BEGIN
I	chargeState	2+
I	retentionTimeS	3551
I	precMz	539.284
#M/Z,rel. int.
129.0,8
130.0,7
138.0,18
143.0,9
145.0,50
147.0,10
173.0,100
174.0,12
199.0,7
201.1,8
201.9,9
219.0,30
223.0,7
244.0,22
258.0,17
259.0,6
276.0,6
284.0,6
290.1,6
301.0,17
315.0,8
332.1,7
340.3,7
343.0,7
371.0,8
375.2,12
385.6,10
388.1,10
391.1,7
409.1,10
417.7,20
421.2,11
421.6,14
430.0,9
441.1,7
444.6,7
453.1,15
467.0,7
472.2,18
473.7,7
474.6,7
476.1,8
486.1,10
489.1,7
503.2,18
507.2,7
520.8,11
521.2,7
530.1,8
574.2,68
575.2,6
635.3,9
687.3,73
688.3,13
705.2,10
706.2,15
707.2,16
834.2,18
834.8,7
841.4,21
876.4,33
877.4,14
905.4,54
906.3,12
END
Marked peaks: y(1) +K = 147.0 | y(3) +QL = 388.1 | y(4) +D = 503.2 | y(5) +A = 574.2 | y(6) +L = 687.3 | y(7) +M(+15.99) = 834.2 | y(7)++ = 417.7 | y(8) +A = 905.4 | b(2) +TA = 173.0 | b(3) +A = 244.0 | b(4) +M(+15.99) = 391.1 | b(6) +LA = 575.2 | y(1)-H2O = 129.0 | a(2) = 145.0 | b(5)-H2O or y(4)-NH3 = 486.1 | precursor-H2O++ = 530.1 | y(6) isotope = 688.3 | y(8) isotope = 906.3
Top candidate: TAAM(+15.99)LADQLK, probability 0.99
PTMs: oxidation on M4
Formula: C45H80N12O16S
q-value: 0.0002
Taxon: Cupriavidus necator
Neutral mass: 1076.553 Da
Residues whose order the peaks leave open: T1-A2, Q8-L9

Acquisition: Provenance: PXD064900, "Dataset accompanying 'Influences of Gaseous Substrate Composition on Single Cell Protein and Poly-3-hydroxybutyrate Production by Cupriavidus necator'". Sample species: Cupriavidus necator H16. The sample: strain: H16 (ATCC 17699); material: cell pellet; medium: defined minimal medium DSM 55 modified. Digestion: trypsin. Acquisition was done on Orbitrap Fusion Lumos. Fragment masses are of low resolution, good to about 0.5 m/z.